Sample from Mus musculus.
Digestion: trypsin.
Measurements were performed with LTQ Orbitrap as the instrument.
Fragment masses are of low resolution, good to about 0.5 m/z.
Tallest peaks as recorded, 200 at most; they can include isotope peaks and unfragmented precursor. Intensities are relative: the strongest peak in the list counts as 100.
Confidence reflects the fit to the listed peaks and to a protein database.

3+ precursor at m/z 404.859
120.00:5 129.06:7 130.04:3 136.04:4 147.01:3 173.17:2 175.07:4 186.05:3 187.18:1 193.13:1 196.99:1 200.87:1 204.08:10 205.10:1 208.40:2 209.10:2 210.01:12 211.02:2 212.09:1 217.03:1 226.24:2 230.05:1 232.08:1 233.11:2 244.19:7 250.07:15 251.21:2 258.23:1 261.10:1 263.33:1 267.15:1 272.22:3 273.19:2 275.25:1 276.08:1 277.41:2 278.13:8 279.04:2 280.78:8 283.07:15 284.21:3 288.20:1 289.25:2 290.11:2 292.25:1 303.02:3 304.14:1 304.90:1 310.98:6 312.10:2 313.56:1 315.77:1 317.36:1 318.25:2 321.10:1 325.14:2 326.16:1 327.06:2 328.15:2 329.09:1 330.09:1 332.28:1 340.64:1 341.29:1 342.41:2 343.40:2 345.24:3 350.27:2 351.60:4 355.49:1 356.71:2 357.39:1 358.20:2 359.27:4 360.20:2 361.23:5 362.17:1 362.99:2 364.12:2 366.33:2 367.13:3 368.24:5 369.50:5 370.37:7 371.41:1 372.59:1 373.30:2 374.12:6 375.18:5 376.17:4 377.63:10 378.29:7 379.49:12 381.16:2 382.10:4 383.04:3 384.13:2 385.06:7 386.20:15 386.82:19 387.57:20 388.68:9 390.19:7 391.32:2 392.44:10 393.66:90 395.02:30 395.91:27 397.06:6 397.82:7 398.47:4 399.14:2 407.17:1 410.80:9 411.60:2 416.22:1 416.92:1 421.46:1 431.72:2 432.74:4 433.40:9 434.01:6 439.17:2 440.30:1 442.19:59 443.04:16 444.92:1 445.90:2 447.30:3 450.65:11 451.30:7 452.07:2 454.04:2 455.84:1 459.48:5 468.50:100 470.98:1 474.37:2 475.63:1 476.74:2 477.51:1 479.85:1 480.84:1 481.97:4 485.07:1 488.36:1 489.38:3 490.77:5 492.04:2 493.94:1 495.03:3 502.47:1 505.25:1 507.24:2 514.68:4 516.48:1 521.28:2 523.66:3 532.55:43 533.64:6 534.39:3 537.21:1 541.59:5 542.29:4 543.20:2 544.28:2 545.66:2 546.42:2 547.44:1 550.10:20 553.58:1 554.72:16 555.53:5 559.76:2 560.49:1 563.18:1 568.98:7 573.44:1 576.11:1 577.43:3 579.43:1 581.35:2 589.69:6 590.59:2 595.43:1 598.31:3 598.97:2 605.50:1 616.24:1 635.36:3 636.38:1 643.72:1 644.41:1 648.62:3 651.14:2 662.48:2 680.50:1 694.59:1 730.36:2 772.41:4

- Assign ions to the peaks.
  244.19 y2 +PK, 204.08 y3^2 +Y, 635.36 y5 +NN, 410.80 y7^2 +GK, 468.50 y8^2 +D, 550.10 y9^2 +Y, 278.13 b2 +NY, 250.07 a2, 395.02 b7-H2O^2 or b7-NH3^2, 136.04 Imm-Y, 636.38 y5+i

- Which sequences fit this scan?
  NYDGKNNYPK (confidence 98%)

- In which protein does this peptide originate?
  Phosphopentomutase (Pgm2, Q7TSV4), residues 507 to 516.